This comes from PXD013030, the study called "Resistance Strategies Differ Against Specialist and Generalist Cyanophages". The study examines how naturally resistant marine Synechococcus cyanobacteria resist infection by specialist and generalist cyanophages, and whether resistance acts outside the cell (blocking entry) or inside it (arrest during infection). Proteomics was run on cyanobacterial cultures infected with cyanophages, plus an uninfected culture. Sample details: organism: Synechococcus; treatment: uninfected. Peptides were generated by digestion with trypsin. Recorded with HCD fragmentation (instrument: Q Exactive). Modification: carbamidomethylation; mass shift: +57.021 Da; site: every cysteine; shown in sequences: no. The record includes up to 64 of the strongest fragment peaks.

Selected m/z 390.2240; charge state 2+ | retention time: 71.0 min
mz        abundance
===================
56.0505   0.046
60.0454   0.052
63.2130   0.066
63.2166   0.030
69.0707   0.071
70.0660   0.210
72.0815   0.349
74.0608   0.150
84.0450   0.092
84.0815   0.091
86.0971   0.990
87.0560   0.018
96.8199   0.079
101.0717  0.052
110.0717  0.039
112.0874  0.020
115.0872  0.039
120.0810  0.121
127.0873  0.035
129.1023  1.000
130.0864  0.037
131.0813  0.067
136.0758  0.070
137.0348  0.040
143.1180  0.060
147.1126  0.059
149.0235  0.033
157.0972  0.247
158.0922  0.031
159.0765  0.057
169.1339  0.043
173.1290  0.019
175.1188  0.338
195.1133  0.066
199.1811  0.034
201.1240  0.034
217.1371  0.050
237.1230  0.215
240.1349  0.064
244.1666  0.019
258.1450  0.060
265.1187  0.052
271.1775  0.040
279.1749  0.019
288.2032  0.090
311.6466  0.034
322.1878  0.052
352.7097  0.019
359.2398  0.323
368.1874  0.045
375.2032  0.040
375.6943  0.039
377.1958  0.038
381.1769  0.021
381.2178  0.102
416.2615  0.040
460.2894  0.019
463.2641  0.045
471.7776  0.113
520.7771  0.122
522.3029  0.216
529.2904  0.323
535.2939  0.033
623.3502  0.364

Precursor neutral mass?
From (m/z − 1.00728) × 2 we get 778.433 Da.

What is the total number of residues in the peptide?
Number of residues: 7.

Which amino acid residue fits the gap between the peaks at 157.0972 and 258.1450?
gap=101.0478; residue=threonine (T); residue mass=101.0477

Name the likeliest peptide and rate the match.
GVTYAIR - almost certain, 99%

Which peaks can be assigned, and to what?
{"y1 +R": 175.1188, "y2 +I": 288.2032, "y3 +A": 359.2398, "y4 +Y": 522.3029, "y5 +T": 623.3502, "b2 +GV": 157.0972, "b3 +T": 258.1450, "y1-17": 158.0922, "y2-17": 271.1775, "y6-18^2+": 352.7097, "b3-18": 240.1349, "a2": 129.1023, "parent-18^2+": 381.2178, "int(VT-28)": 173.1290, "int(VT)": 201.1240, "int(TY-28)": 237.1230, "int(TY)": 265.1187, "immonium V": 72.0815, "immonium T": 74.0608, "immonium L/I": 86.0971, "immonium R-17": 112.0874, "immonium Y": 136.0758}

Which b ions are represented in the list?
b2 and b3.

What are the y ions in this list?
y1, y2, y3, y4 and y5.

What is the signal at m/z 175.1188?
m/z: 175.1188 | Ion: y1 | Description: the last residue (R), charge 1+